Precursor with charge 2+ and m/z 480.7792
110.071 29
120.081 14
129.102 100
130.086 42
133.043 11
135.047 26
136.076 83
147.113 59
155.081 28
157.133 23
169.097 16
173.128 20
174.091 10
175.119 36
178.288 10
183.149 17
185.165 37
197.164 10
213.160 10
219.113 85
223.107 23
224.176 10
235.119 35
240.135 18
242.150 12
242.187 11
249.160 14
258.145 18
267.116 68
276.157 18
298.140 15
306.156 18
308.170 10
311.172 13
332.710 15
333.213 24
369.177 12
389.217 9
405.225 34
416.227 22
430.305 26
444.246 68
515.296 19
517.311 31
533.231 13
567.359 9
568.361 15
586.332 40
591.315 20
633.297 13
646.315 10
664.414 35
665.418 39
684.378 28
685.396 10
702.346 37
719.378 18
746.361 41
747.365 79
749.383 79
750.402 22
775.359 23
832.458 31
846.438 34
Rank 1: KLQFPAEK
Probability correct: 0.99
Mods: none
Chemical formula: C45H73N11O12
Mass error: -0.2 ppm
Explained intensity: 28%
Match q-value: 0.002
Species: Mus musculus
Neutral mass: 959.544 Da
Fragment matches: {"immonium F": 120.081, "y1-H2O": 129.102, "y1-NH3": 130.086, "y1": 147.113, "b2-H2O": 224.176, "b2": 242.187, "y2-H2O": 258.145, "y2": 276.157, "internal PAE": 298.140, "internal LQF": 389.217, "y4": 444.246, "b4": 517.311, "y5": 591.315, "b6": 685.396, "y6-NH3": 702.346, "y6": 719.378, "y7": 832.458}

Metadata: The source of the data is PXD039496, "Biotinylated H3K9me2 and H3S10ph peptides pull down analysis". organism=Mus musculus. Recorded for this sample: strain: EGFP-SSC cell line; material: spermatogonial stem cell lysate; treatment: H3K9me2 peptide bait; time: 48 h differentiation co-culture; extract: biotin-streptavidin peptide pull-down, on-bead digest. Protease for the digest: trypsin. Spectrometer: Orbitrap Fusion Lumos. Fragment m/z values are singly charged equivalents where a charge could be assigned, and as recorded otherwise.